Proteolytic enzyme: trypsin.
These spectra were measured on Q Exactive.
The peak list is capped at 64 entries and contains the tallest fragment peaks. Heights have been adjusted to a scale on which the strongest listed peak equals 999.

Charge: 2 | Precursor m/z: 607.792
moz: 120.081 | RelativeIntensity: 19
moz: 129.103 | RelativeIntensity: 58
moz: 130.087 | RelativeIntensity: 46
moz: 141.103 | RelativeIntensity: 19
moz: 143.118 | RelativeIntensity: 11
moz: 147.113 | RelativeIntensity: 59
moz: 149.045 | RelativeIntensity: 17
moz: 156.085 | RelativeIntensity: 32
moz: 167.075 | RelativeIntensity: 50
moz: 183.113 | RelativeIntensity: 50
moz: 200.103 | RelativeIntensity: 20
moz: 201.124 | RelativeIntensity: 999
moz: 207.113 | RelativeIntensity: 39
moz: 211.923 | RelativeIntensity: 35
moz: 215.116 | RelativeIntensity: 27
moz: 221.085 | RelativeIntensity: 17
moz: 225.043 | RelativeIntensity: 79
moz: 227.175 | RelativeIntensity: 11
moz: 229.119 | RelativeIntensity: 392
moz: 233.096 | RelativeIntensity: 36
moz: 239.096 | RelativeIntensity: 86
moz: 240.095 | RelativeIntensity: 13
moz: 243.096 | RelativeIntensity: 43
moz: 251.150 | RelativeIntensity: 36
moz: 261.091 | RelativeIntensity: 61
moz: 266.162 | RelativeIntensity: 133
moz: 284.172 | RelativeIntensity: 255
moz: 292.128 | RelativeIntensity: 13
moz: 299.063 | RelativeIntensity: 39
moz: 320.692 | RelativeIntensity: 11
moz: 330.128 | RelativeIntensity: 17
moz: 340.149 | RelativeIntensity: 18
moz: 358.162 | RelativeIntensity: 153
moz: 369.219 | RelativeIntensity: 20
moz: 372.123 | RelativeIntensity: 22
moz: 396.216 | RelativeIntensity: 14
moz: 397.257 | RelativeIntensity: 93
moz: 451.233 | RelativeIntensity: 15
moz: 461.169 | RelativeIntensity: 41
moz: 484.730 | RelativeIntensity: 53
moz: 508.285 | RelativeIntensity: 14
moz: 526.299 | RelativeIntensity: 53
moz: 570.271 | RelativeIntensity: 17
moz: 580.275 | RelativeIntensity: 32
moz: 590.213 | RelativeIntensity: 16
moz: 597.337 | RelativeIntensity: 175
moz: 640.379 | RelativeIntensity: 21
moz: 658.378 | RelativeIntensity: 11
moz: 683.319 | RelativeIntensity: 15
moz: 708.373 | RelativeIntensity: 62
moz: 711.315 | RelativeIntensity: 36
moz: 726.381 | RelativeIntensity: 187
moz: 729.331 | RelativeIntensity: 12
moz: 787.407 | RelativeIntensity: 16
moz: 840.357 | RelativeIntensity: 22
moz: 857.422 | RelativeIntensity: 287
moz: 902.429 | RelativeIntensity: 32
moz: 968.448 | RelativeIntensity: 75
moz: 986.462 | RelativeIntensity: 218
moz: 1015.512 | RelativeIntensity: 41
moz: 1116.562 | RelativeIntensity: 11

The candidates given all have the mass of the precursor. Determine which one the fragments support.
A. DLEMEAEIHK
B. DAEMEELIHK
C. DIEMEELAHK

Answer: A
Compare the matched b and y ions: 10 for A, 3 for B and 8 for C.

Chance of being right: 0.99
Peak labels: y1-H2O at 129.103, y1-NH3 at 130.087, y1 at 147.113, a2 at 201.124, b2 at 229.119, EM-CO internal at 233.096, IH internal at 251.150, EM internal at 261.091, y2-H2O at 266.162, y2 at 284.172, EAE internal at 330.128, b3-H2O at 340.149, b3 at 358.162, y3 at 397.257, AEIH internal at 451.233, EMEA internal at 461.169, y8-H2O(2+) at 484.730, y4-H2O at 508.285, y4 at 526.299, y5 at 597.337, y6-H2O at 708.373, y6 at 726.381, y7 at 857.422, y8-H2O at 968.448, y8 at 986.462